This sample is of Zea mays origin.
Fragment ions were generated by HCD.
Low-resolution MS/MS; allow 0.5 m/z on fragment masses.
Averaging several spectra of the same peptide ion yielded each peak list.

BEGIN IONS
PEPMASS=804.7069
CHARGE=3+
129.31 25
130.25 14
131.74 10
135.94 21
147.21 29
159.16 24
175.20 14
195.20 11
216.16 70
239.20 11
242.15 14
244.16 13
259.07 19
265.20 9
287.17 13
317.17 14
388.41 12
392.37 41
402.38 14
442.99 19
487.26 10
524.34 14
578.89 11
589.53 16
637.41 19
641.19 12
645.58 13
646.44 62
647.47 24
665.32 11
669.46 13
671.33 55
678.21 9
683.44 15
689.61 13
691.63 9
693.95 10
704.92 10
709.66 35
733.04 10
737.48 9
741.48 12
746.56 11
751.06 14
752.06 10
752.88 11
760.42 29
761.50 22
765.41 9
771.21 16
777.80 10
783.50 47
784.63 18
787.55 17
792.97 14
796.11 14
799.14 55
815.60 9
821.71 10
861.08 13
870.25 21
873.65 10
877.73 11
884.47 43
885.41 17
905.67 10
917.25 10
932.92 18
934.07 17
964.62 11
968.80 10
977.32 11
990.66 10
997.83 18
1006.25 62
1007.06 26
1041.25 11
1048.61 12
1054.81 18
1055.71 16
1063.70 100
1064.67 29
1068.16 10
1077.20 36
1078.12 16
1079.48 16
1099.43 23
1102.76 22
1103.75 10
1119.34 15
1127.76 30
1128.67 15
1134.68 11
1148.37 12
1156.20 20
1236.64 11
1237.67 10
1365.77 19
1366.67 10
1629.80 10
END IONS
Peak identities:
m/z 147.21: y1 +K
m/z 317.17: y3 +GL
m/z 388.41: y4 +A
m/z 646.44: y7 +GSN
m/z 783.50: y8 +H
m/z 392.37: y8 2+
m/z 884.47: y9 +T
m/z 442.99: y9 2+
m/z 524.34: y10 2+ +Y
m/z 877.73: y15 2+
m/z 1006.25: y18 2+ +GSI
m/z 671.33: y18 3+
m/z 1063.70: y19 2+ +N[+0.9840]
m/z 709.66: y19 3+
m/z 1099.43: y20 2+ +A
m/z 1127.76: y21 2+ +G
m/z 1156.20: y22 2+ +G
m/z 159.16: b2 +TG
m/z 216.16: b3 +G
m/z 287.17: b4 +A
m/z 402.38: b5 +N[+0.9840]
m/z 1236.64: b12
m/z 1365.77: b13 +E
m/z 683.44: b13 2+
m/z 1629.80: b15 +YT
m/z 1048.61: b20 2+
m/z 1077.20: b21 2+ +G
m/z 1068.16: b21-H2O 2+
m/z 815.60: b15 2+ or b9
m/z 647.47: y7 M+1
m/z 784.63: y8 M+1
m/z 885.41: y9 M+1
m/z 1237.67: b12 M+1
m/z 1366.67: b13 M+1
Best candidate: TGGAN[+0.9840]GSIRYEEEYTHGSNAGLK (prob. 0.99)
Formula: C101H154N30O39 | Monoisotopic mass: 2411.0989 Da